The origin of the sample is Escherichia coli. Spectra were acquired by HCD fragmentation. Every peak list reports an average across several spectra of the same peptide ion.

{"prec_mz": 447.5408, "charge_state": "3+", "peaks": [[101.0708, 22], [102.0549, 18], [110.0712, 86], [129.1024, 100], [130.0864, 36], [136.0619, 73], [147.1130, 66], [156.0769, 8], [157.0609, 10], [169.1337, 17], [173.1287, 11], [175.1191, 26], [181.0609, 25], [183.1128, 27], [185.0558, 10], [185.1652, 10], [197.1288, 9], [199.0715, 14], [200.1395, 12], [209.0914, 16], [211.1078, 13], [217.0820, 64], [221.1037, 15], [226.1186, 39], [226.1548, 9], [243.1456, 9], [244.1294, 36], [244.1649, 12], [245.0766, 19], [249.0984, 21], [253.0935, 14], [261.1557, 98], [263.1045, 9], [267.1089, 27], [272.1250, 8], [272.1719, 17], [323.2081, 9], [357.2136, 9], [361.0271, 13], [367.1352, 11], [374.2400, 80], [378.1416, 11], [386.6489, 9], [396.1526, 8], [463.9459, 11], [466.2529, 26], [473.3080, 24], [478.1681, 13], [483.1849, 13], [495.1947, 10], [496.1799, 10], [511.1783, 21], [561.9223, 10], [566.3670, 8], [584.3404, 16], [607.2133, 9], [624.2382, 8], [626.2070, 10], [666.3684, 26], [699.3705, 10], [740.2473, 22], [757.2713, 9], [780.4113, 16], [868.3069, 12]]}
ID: DEEHN[Deamidated]NQVLNK
ID confidence: 0.60
Runners-up: DEEHNN[Deamidated]QVLNK [0.40]
The doubt is over which residue is modified.
Species: Escherichia coli
Labelled peaks (best match):
imm. Q: 101.0708
imm. E: 102.0549
imm. H: 110.0712
y1-H2O: 129.1024
y1-NH3: 130.0864
y1: 147.1130
a2: 217.0820
y2-H2O: 243.1456
y2-NH3: 244.1294
b2: 245.0766
int. EH-H2O: 249.0984
int. HN[Deamidated]: 253.0935
y2: 261.1557
int. EH: 267.1089
y3-NH3: 357.2136
int. HN[Deamidated]N: 367.1352
y3: 374.2400
int. EEH-H2O: 378.1416
int. EEH: 396.1526
y4: 473.3080
a4: 483.1849
int. HN[Deamidated]NQ: 495.1947
int. EHN[Deamidated]N: 496.1799
b4: 511.1783
y5-NH3: 584.3404
b5: 626.2070
b6: 740.2473
b7: 868.3069